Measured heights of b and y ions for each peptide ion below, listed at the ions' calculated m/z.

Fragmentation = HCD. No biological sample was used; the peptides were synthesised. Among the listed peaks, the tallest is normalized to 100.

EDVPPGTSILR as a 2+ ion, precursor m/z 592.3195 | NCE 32
#1 175.119|4 y1
#2 245.077|16 b2
#3 344.145|2 b3
#4 372.224|17 y7^2
#5 401.287|1 y3
#6 420.751|100 y8^2
#7 488.319|1 y4
#8 589.367|1 y5
#9 646.388|5 y6
#10 743.441|29 y7
#11 840.494|34 y8
#12 939.562|1 y9
#13 1054.589|1 y10

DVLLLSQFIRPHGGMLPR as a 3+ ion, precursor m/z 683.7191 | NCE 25
#1 175.119|7 y1
#2 215.103|28 b2
#3 328.187|58 b3
#4 432.729|5 y8^2
#5 441.271|35 b4
#6 510.780|22 y9^2
#7 554.355|9 b5
#8 567.322|12 y10^2
#9 640.856|20 y11^2
#10 704.885|26 y12^2
#11 748.401|94 y13^2
#12 804.943|100 y14^2
#13 832.951|9 b15^2
#14 861.485|61 y15^2
#15 864.451|7 y8
#16 918.027|27 y16^2

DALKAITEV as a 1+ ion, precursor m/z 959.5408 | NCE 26
#1 300.155|14 b3
#2 428.250|25 b4
#3 499.287|79 b5
#4 612.372|100 b6
#5 660.393|15 y6
#6 713.419|29 b7
#7 842.462|48 b8

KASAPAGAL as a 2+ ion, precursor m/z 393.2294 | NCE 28
#1 132.102|94 y1
#2 200.139|1 b2
#3 203.139|20 y2
#4 228.134|9 b5^2
#5 260.160|2 y3
#6 263.653|10 b6^2
#7 287.171|2 b3
#8 292.164|11 b7^2
#9 327.682|2 b8^2
#10 358.208|15 b4
#11 428.250|6 y5
#12 499.287|1 y6
#13 526.298|11 b6
#14 583.320|100 b7
#15 654.357|84 b8

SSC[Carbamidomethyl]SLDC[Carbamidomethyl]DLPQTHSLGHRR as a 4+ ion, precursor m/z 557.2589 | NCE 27
#1 175.071|7 b2
#2 175.119|7 y1
#3 396.883|21 y10^3
#4 434.578|10 y11^3
#5 482.265|4 y8^2
#6 526.264|9 y13^3
#7 546.294|17 y9^2
#8 564.606|11 y14^3
#9 594.821|100 y10^2
#10 602.301|8 y15^3
#11 631.311|14 y16^3
#12 651.363|12 y11^2
#13 684.655|10 y17^3
#14 708.876|17 y12^2
#15 788.892|20 y13^2
#16 846.405|21 y14^2
#17 902.947|10 y15^2
#18 925.303|8 b8
#19 946.463|4 y16^2

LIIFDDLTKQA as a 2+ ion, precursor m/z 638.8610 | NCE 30
#1 218.114|12 y2
#2 227.175|100 b2
#3 340.259|15 b3
#4 346.208|17 y3
#5 447.256|11 y4
#6 469.235|1 y8^2
#7 487.328|1 b4
#8 525.777|3 y9^2
#9 560.340|4 y5
#10 582.319|1 y10^2
#11 594.337|1 b10^2
#12 602.355|1 b5
#13 675.367|7 y6
#14 717.382|3 b6
#15 790.394|16 y7
#16 931.513|1 b8
#17 937.463|27 y8
#18 1050.547|30 y9
#19 1059.609|1 b9
#20 1163.631|2 y10
#21 1187.667|1 b10

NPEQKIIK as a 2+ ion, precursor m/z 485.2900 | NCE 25
#1 147.113|18 y1
#2 212.103|5 b2
#3 260.197|8 y2
#4 315.221|1 y5^2
#5 341.146|3 b3
#6 355.695|1 b6^2
#7 373.281|4 y3
#8 379.742|5 y6^2
#9 412.237|1 b7^2
#10 428.269|100 y7^2
#11 469.204|2 b4
#12 501.376|3 y4
#13 597.299|2 b5
#14 629.434|9 y5
#15 710.383|8 b6
#16 758.477|12 y6
#17 823.467|12 b7
#18 855.530|6 y7

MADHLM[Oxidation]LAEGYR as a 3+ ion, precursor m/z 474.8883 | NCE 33
#1 175.119|39 y1
#2 203.085|5 b2
#3 284.631|6 b5^2
#4 338.182|6 y2
#5 358.149|25 b6^2
#6 395.204|59 y3
#7 414.691|2 b7^2
#8 455.171|8 b4
#9 524.246|100 y4
#10 553.277|30 y9^2
#11 568.255|14 b5
#12 595.283|62 y5
#13 610.790|19 y10^2
#14 646.309|50 y11^2
#15 708.367|38 y6
#16 715.290|31 b6
#17 828.374|12 b7
#18 855.403|18 y7
#19 968.487|11 y8

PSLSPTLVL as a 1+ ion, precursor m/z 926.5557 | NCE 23
#1 385.208|9 b4
#2 542.355|46 y5
#3 583.309|9 b6
#4 629.387|11 y6
#5 696.393|49 b7
#6 742.471|3 y7
#7 795.461|100 b8

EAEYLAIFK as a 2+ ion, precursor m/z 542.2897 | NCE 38
#1 147.113|32 y1
#2 201.087|16 b2
#3 294.181|100 y2
#4 296.197|1 y5^2
#5 330.130|3 b3
#6 407.265|27 y3
#7 478.302|49 y4
#8 493.193|1 b4
#9 591.386|28 y5
#10 606.277|1 b5
#11 677.314|1 b6
#12 754.450|15 y6
#13 883.492|5 y7
#14 954.529|1 y8

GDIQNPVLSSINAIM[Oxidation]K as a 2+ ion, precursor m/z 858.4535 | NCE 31
#1 147.113|4 y1
#2 173.056|1 b2
#3 286.140|15 b3
#4 294.148|19 y2
#5 407.232|10 y3
#6 414.198|9 b4
#7 478.269|5 y4
#8 528.241|20 b5
#9 592.312|14 y5
#10 594.836|12 y11^2
#11 625.294|3 b6
#12 651.858|1 y12^2
#13 705.396|6 y6
#14 715.887|1 y13^2
#15 724.362|4 b7
#16 792.428|18 y7
#17 837.446|5 b8
#18 879.460|43 y8
#19 924.479|1 b9
#20 992.544|34 y9
#21 1091.613|11 y10
#22 1188.666|100 y11
#23 1302.709|21 y12
#24 1430.767|1 y13

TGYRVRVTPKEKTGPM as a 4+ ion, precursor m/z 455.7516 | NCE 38
#1 150.058|22 y1
#2 159.076|17 b2
#3 247.111|66 y2
#4 304.133|18 y3
#5 311.847|13 b8^3
#6 367.209|35 b6^2
#7 405.180|16 y4
#8 415.232|3 y11^3
#9 416.743|22 b7^2
#10 429.910|14 b11^3
#11 448.255|5 y12^3
#12 467.267|100 b8^2
#13 472.609|22 b12^3
#14 478.241|3 b4
#15 500.289|6 y13^3
#16 506.291|4 b13^3
#17 515.793|4 b9^2
#18 525.298|75 b14^3
#19 533.275|21 y5
#20 557.649|6 b15^3
#21 573.651|4 y15^3
#22 579.841|50 b10^2
#23 662.318|25 y6
#24 708.410|23 b12^2
#25 787.444|8 b14^2
#26 1030.579|3 b9

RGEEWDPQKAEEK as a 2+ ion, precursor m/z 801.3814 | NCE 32
#1 147.113|3 y1
#2 276.155|10 y2
#3 343.172|3 b3
#4 405.198|6 y3
#5 472.215|7 b4
#6 476.235|19 y4
#7 599.286|9 b10^2
#8 604.330|6 y5
#9 658.294|5 b5
#10 663.807|12 b11^2
#11 728.329|6 b12^2
#12 773.321|100 b6
#13 829.441|40 y7
#14 998.433|18 b8
#15 1126.528|10 b9
#16 1197.565|6 b10
#17 1326.607|4 b11

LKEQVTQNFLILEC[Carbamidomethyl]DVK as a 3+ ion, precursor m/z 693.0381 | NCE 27
#1 147.113|4 y1
#2 242.186|6 b2
#3 246.181|7 y2
#4 361.208|3 y3
#5 371.229|1 b3
#6 382.186|4 y6^2
#7 438.728|8 y7^2
#8 471.256|12 b8^2
#9 495.270|4 y8^2
#10 499.287|2 b4
#11 521.239|16 y4
#12 544.790|26 b9^2
#13 598.356|12 b5
#14 601.332|14 b10^2
#15 650.281|40 y5
#16 657.874|6 b11^2
#17 699.404|5 b6
#18 740.379|1 y12^2
#19 763.365|100 y6
#20 827.462|9 b7
#21 876.450|99 y7
#22 916.467|1 b15^2
#23 941.505|17 b8
#24 989.534|49 y8
#25 1088.573|19 b9
#26 1136.602|6 y9
#27 1201.658|18 b10
#28 1250.645|3 y10
#29 1314.742|4 b11